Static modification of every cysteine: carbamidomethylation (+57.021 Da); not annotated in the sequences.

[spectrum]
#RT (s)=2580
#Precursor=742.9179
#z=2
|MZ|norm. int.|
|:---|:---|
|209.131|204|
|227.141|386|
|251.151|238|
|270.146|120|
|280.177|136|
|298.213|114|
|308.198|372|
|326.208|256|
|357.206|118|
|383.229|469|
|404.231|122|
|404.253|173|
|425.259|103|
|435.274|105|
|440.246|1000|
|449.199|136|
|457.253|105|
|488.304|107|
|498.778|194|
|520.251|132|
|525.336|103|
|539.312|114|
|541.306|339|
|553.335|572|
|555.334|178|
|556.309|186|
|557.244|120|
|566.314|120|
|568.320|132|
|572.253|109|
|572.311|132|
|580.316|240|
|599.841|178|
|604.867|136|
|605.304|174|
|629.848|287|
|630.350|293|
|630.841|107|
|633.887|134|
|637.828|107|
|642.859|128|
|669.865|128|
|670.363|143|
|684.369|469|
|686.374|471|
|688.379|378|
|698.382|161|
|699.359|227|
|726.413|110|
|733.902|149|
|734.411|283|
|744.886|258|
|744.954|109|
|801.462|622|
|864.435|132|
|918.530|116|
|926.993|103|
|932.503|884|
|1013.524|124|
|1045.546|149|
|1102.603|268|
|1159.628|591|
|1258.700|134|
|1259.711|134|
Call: [+26.0157]-ISVGGLMLFHGISK
Confidence: 0.80
Close rivals: none of these (0.20)
Measured neutral mass: 1483.821 Da
Peak identities: 209.131 = b_2-H2O, 227.141 = b_2, 298.213 = a_3, 308.198 = b_3-H2O, 326.208 = b_3, 383.229 = b_4, 404.253 = y_4, 440.246 = b_5, 525.336 = a_6, 541.306 = y_5, 553.335 = b_6, 580.316 = y_11^2, 629.848 = y_12^2, 630.350 = y_12^2 13C, 669.865 = b_13^2, 670.363 = y_6-H2O, 684.369 = b_7, 688.379 = y_6, 734.411 = p-NH3^2, 801.462 = y_7, 932.503 = y_8, 1102.603 = y_10, 1159.628 = y_11, 1258.700 = y_12, 1259.711 = y_12 13C

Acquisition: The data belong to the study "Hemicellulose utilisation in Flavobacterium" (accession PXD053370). The sample was obtained from Flavobacterium sp. F52. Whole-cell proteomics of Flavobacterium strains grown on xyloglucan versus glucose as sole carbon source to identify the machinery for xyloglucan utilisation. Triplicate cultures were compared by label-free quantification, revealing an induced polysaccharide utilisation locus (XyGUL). Experimental condition: strain: DSM2064 (UW101); material: whole cells; medium: minimal A medium with xyloglucan. Peptides were generated by digestion with trypsin. The peptides were measured on Orbitrap Fusion.